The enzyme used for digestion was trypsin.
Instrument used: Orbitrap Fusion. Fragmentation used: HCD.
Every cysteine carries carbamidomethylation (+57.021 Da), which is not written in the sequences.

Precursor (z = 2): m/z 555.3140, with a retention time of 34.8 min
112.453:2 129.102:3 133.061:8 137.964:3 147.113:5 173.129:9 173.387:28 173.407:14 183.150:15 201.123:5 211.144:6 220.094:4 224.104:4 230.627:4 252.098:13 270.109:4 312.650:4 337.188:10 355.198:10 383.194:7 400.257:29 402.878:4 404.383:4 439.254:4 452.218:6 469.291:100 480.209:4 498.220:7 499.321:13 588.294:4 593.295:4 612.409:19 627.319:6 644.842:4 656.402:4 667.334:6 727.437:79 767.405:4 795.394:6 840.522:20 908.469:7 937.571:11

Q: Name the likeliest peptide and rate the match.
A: N(+0.98)GPIDLVGPVK
Chance of being right: 0.99

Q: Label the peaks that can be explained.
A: y1-H2O 129.102; y1 147.113; int PI-CO 183.150; int PI 211.144; b3-H2O 252.098; b3 270.109; a4 355.198; b4 383.194; y4 400.257; int PIDL 439.254; y9^2 469.291; b5-H2O 480.209; b5 498.220; y5 499.321; b6-H2O 593.295; y6 612.409; y7 727.437; y8 840.522; y9 937.571

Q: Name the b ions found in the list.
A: b3, b4 and b5.

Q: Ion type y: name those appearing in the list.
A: y1, y4, y5, y6, y7, y8 and y9.